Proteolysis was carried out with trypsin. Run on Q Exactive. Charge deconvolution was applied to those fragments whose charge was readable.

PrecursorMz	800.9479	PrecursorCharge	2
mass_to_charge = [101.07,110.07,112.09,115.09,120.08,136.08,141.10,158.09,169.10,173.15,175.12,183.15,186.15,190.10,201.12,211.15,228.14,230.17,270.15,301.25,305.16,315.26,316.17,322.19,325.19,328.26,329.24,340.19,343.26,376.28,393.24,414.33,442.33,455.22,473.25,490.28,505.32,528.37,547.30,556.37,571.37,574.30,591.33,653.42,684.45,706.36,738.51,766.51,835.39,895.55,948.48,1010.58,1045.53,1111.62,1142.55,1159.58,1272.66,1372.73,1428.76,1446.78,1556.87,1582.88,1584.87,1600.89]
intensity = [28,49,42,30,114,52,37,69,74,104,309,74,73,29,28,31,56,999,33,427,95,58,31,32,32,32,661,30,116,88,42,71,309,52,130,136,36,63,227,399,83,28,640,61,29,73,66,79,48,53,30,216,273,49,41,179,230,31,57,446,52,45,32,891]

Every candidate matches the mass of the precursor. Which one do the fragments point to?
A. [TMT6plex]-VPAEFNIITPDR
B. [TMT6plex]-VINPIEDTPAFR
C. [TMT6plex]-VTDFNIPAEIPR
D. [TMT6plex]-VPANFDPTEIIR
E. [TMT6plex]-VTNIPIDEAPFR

Best fit: B

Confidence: 99%
Assigned peaks: 112.09 -> immonium R-NH3; 120.08 -> immonium F; 141.10 -> internal PA-CO; 158.09 -> y1-NH3; 169.10 -> internal PA; 175.12 -> y1; 183.15 -> internal PI-CO; 211.15 -> internal PI; 228.14 -> internal IN; 230.17 -> tag ion; 270.15 -> internal TPA; 301.25 -> a1; 305.16 -> y2-NH3; 316.17 -> internal PAF; 322.19 -> y2; 325.19 -> internal INP; 329.24 -> b1; 340.19 -> internal PIE; 414.33 -> a2; 442.33 -> b2; 455.22 -> internal PIED; 473.25 -> y4-NH3; 490.28 -> y4; 528.37 -> a3; 556.37 -> b3; 574.30 -> y5-NH3; 591.33 -> y5; 653.42 -> b4; 706.36 -> y6; 738.51 -> a5; 766.51 -> b5; 835.39 -> y7; 895.55 -> b6; 948.48 -> y8; 1010.58 -> b7; 1045.53 -> y9; 1111.62 -> b8; 1142.55 -> y10-NH3; 1159.58 -> y10; 1272.66 -> y11; 1600.89 -> p